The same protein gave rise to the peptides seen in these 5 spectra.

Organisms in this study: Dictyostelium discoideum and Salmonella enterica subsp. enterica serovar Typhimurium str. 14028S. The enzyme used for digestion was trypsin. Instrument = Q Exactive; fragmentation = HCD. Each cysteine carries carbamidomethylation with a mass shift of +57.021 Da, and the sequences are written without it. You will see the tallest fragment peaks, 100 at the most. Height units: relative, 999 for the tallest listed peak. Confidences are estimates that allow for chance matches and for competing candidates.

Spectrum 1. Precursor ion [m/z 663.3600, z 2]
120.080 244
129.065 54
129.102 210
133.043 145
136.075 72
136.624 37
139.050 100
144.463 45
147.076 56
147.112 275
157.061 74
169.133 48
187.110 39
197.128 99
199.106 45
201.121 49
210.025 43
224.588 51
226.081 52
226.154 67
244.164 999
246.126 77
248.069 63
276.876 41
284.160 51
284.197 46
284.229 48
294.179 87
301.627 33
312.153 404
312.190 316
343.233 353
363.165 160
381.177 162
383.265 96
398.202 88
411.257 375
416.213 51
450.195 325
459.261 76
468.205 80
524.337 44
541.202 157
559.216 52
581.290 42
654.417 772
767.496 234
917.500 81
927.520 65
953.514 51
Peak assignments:
mz,ion
147.112,y1 +K
244.164,y2 +P
343.233,y3 +V
654.417,y6 +PTI
767.496,y7 +L
312.153,b3 +[-17.0265]-QLS
559.216,b5 +SC
129.102,y1-H2O
226.154,y2-H2O
381.177,b4-H2O
541.202,b5-H2O
197.128,a2
284.160,a3
199.106,int PT
201.121,int LS
248.069,int SC
294.179,int LPT-H2O
312.190,int LPT
411.257,int PTIV
133.043,immonium C(cam)
Top candidate: [-17.0265]-QLSSCLPTIVPK (firm)

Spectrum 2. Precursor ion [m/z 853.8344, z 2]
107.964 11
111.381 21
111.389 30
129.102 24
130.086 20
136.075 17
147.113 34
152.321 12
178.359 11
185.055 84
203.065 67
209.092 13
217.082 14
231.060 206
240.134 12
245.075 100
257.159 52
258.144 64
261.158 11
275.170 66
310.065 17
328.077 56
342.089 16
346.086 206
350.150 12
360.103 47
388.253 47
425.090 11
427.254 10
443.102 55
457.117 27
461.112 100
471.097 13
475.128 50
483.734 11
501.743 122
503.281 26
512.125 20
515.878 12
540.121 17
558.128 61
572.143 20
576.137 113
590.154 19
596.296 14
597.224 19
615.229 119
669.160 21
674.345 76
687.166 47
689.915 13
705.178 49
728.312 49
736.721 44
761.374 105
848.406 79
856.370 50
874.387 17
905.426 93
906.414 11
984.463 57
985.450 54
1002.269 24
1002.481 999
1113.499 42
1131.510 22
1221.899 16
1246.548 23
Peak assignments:
mz,ion
147.113,y1 +K
275.170,y2 +Q
388.253,y3 +I
503.281,y4 +D
674.345,y6 +GN
761.374,y7 +S
848.406,y8 +S
905.426,y9 +G
1002.481,y10 +P
501.743,y10^2
1131.510,y11 +E
1246.548,y12 +D
231.060,b2 +DD
346.086,b3 +D
461.112,b4 +D
576.137,b5 +D
705.178,b6 +E
129.102,y1-H2O
130.086,y1-NH3
257.159,y2-H2O
258.144,y2-NH3
984.463,y10-H2O
985.450,y10-NH3
328.077,b3-H2O
443.102,b4-H2O
558.128,b5-H2O
687.166,b6-H2O
203.065,a2
217.082,int DE-CO
245.075,int DE
342.089,int DDE-H2O
360.103,int DDE
475.128,int DDDE
Top candidate: DDDDDEPGSSGNDIQK (firm)

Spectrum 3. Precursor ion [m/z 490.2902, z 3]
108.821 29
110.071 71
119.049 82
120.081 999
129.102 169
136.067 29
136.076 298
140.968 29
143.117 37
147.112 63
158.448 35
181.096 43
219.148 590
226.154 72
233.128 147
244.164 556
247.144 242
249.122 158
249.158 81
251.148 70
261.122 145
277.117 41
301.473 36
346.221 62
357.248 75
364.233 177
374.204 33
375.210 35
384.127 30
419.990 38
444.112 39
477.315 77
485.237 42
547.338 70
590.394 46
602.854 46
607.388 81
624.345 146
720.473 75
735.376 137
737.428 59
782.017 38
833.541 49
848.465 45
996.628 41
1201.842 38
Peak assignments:
mz,ion
147.112,y1 +K
244.164,y2 +P
357.248,y3 +L
607.388,y5 +HI
720.473,y6 +I
996.628,y8 +YI
547.338,y9^2 +P
247.144,b2 +VF
129.102,y1-H2O
226.154,y2-H2O
602.854,y10-H2O^2
219.148,a2
233.128,int PY-CO
249.122,int FE-CO
251.148,int IH
261.122,int PY
277.117,int FE
364.233,int IIH
374.204,int PYI
477.315,int IIHI
624.345,int PYIIH
737.428,int PYIIHI
110.071,immonium H
120.081,immonium F
136.076,immonium Y
Top candidate: VFEPYIIHILPK (firm)

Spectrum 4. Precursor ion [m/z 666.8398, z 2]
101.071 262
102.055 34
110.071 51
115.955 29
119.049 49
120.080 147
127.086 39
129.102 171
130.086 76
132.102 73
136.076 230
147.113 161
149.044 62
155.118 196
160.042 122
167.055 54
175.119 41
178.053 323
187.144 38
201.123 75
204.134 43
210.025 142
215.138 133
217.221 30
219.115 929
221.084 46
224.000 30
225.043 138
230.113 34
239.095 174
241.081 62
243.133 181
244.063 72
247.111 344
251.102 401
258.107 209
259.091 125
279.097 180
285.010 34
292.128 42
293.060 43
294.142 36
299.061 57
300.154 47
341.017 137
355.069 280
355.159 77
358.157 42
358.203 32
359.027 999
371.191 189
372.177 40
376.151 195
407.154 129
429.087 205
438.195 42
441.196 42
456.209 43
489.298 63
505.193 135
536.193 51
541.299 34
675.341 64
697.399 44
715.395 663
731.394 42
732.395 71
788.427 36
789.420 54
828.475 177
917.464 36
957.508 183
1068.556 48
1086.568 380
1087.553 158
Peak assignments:
mz,ion
147.113,y1 +K
489.298,y4 +QTI
715.395,y6 +PE
358.203,y6^2
828.475,y7 +L
957.508,y8 +E
1086.568,y9 +E
247.111,b2 +M[+15.9949]V
376.151,b3 +E
505.193,b4 +E
129.102,y1-H2O
130.086,y1-NH3
697.399,y6-H2O
1068.556,y9-H2O
441.196,b4-CH4SO
219.115,a2
355.159,int PEQ
358.157,int VEE
372.177,int EEL
456.209,int PEQT
101.071,immonium Q
102.055,immonium E
Top candidate: M[+15.9949]VEELPEQTIK (firm)

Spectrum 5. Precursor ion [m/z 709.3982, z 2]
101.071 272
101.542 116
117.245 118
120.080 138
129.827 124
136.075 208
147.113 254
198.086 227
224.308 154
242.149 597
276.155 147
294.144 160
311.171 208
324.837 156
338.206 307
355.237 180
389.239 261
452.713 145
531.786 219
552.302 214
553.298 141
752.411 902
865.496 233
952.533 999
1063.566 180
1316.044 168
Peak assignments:
mz,ion
147.113,y1 +K
276.155,y2 +E
389.239,y3 +L
552.302,y4 +Y
752.411,y6 +SI
865.496,y7 +I
952.533,y8 +S
338.206,b3 +[-17.0265]-QIL
553.298,b5 +QS
1063.566,y9-NH3
242.149,int LQ
101.071,immonium Q
136.075,immonium Y
Top candidate: [-17.0265]-QILQSISIYLEK (firm)

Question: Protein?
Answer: eIF-2-alpha kinase activator GCN1 (gcn1, Q54WR2, Dictyostelium discoideum).